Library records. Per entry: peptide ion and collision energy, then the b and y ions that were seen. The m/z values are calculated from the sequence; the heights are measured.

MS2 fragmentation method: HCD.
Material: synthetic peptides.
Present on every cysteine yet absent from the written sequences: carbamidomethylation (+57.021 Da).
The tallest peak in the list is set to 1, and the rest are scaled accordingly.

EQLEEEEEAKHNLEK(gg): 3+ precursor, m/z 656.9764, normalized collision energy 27
mz 258.108 abund 0.200 b2
mz 261.156 abund 0.270 y1
mz 371.193 abund 0.060 b3
mz 390.198 abund 0.090 y2
mz 503.282 abund 0.050 y3
mz 606.304 abund 0.100 y9(2+)
mz 608.272 abund 0.060 b10(2+)
mz 617.325 abund 0.060 y4
mz 670.826 abund 0.140 y10(2+)
mz 735.347 abund 0.590 y11(2+)
mz 754.384 abund 0.100 y5
mz 799.868 abund 0.780 y12(2+)
mz 854.887 abund 0.060 b14(2+)
mz 856.410 abund 1.000 y13(2+)
mz 882.479 abund 0.060 y6

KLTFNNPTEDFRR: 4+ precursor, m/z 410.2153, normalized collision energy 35
mz 175.119 abund 0.300 y1
mz 239.648 abund 1.000 y3(2+)
mz 242.186 abund 0.070 b2
mz 297.161 abund 0.060 y4(2+)
mz 307.491 abund 0.030 y7(3+)
mz 343.234 abund 0.070 b3
mz 361.683 abund 0.060 y5(2+)
mz 412.206 abund 0.230 y6(2+)
mz 460.733 abund 0.600 y7(2+)
mz 478.288 abund 0.040 y3
mz 490.302 abund 0.090 b4
mz 517.754 abund 0.050 y8(2+)
mz 574.776 abund 0.010 y9(2+)
mz 593.315 abund 0.010 y4
mz 604.345 abund 0.040 b5
mz 718.388 abund 0.010 b6
mz 823.406 abund 0.010 y6

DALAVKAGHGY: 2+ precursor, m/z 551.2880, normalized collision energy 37
mz 182.081 abund 0.180 y1
mz 187.071 abund 0.990 b2
mz 239.103 abund 0.150 y2
mz 300.155 abund 1.000 b3
mz 316.661 abund 0.090 y6(2+)
mz 366.195 abund 0.070 y7(2+)
mz 371.193 abund 0.480 b4
mz 376.162 abund 0.530 y3
mz 401.714 abund 0.180 y8(2+)
mz 432.240 abund 0.050 b9(2+)
mz 433.183 abund 0.280 y4
mz 458.256 abund 0.180 y9(2+)
mz 460.751 abund 0.030 b10(2+)
mz 470.261 abund 0.070 b5
mz 493.775 abund 0.030 y10(2+)
mz 504.220 abund 0.580 y5
mz 632.315 abund 0.880 y6
mz 726.414 abund 0.060 b8
mz 731.383 abund 0.690 y7
mz 802.421 abund 0.840 y8
mz 915.505 abund 0.140 y9

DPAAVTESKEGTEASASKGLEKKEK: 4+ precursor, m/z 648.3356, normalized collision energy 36
mz 147.113 abund 0.130 y1
mz 213.087 abund 0.700 b2
mz 276.155 abund 0.180 y2
mz 284.124 abund 1.000 b3
mz 355.161 abund 0.630 b4
mz 404.250 abund 0.150 y3
mz 416.250 abund 0.060 y7(2+)
mz 454.230 abund 0.160 b5
mz 480.298 abund 0.050 y8(2+)
mz 523.814 abund 0.080 y9(2+)
mz 532.345 abund 0.110 y4
mz 555.277 abund 0.030 b6
mz 559.332 abund 0.050 y10(2+)
mz 602.848 abund 0.100 y11(2+)
mz 607.330 abund 0.040 y17(3+)
mz 636.341 abund 0.160 y18(3+)
mz 638.367 abund 0.120 y12(2+)
mz 661.388 abund 0.060 y5
mz 679.355 abund 0.060 y19(3+)
mz 684.320 abund 0.010 b7
mz 702.888 abund 0.050 y13(2+)
mz 713.038 abund 0.430 y20(3+)
mz 746.060 abund 0.260 y21(3+)
mz 753.412 abund 0.050 y14(2+)
mz 769.739 abund 0.220 y22(3+)
mz 774.472 abund 0.030 y6
mz 781.923 abund 0.210 y15(2+)
mz 793.419 abund 0.150 y23(3+)
mz 831.493 abund 0.230 y7
mz 846.444 abund 0.220 y16(2+)
mz 910.492 abund 0.060 y17(2+)
mz 954.008 abund 0.140 y18(2+)
mz 959.588 abund 0.040 y8
mz 1018.529 abund 0.070 y19(2+)
mz 1046.620 abund 0.060 y9
mz 1069.053 abund 0.090 y20(2+)
mz 1117.658 abund 0.030 y10
mz 1204.690 abund 0.020 y11
mz 1275.727 abund 0.010 y12

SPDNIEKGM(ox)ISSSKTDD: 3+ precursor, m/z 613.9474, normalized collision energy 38
mz 134.045 abund 0.300 y1
mz 185.092 abund 1.000 b2
mz 249.072 abund 0.350 y2
mz 300.119 abund 0.540 b3
mz 350.119 abund 0.180 y3
mz 414.162 abund 0.350 b4
mz 478.214 abund 0.340 y4
mz 527.246 abund 0.160 b5
mz 565.246 abund 0.360 y5
mz 592.777 abund 0.110 y11(2+)
mz 652.278 abund 0.330 y6
mz 656.289 abund 0.080 b6
mz 657.298 abund 0.150 y12(2+)
mz 713.840 abund 0.060 y13(2+)
mz 739.310 abund 0.580 y7
mz 770.862 abund 0.080 y14(2+)
mz 796.385 abund 0.160 b15(2+)
mz 828.375 abund 0.120 y15(2+)
mz 841.405 abund 0.060 b8
mz 852.395 abund 0.190 y8
mz 988.440 abund 0.080 b9
mz 1184.546 abund 0.070 y11

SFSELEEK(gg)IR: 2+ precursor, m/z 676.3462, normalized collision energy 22
mz 175.119 abund 0.370 y1
mz 235.108 abund 0.360 b2
mz 288.203 abund 0.200 y2
mz 322.140 abund 0.160 b3
mz 451.182 abund 0.230 b4
mz 451.259 abund 0.040 y6(2+)
mz 515.780 abund 0.070 y7(2+)
mz 530.341 abund 0.260 y3
mz 559.296 abund 1.000 y8(2+)
mz 564.266 abund 0.200 b5
mz 632.830 abund 0.100 y9(2+)
mz 659.383 abund 0.510 y4
mz 693.309 abund 0.140 b6
mz 788.426 abund 0.950 y5
mz 822.352 abund 0.100 b7
mz 901.510 abund 0.630 y6
mz 1030.553 abund 0.290 y7
mz 1064.490 abund 0.130 b8
mz 1117.585 abund 0.610 y8
mz 1177.573 abund 0.230 b9

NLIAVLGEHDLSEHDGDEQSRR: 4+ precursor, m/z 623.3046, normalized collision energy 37
mz 175.119 abund 0.490 y1
mz 228.134 abund 0.790 b2
mz 273.659 abund 0.080 y4(2+)
mz 283.139 abund 0.040 y7(3+)
mz 338.180 abund 0.360 y5(2+)
mz 341.218 abund 0.410 b3
mz 412.255 abund 0.050 b4
mz 418.252 abund 0.100 y3
mz 424.204 abund 0.550 y7(2+)
mz 546.311 abund 0.040 y4
mz 550.247 abund 0.230 y9(2+)
mz 560.916 abund 0.320 y14(3+)
mz 622.937 abund 0.340 y16(3+)
mz 658.285 abund 0.230 y11(2+)
mz 660.632 abund 0.670 y17(3+)
mz 675.353 abund 0.170 y5
mz 693.654 abund 0.240 y18(3+)
mz 714.827 abund 0.550 y12(2+)
mz 717.333 abund 0.250 y19(3+)
mz 755.028 abund 0.080 y20(3+)
mz 772.340 abund 0.590 y13(2+)
mz 840.870 abund 0.430 y14(2+)
mz 847.402 abund 0.350 y7
mz 905.391 abund 0.180 y15(2+)
mz 933.902 abund 1.000 y16(2+)
mz 990.444 abund 0.530 y17(2+)
mz 1039.978 abund 0.120 y18(2+)
mz 1075.496 abund 0.050 y19(2+)

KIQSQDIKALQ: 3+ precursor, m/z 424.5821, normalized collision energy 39
mz 147.076 abund 1.000 y1
mz 242.186 abund 0.250 b2
mz 260.160 abund 0.159 y2
mz 370.245 abund 0.250 b3
mz 457.277 abund 0.159 b4
mz 459.293 abund 0.273 y4
mz 506.793 abund 0.045 b9(2+)
mz 572.377 abund 0.068 y5
mz 585.336 abund 0.045 b5
mz 687.404 abund 0.045 y6
mz 700.362 abund 0.273 b6
mz 813.446 abund 0.159 b7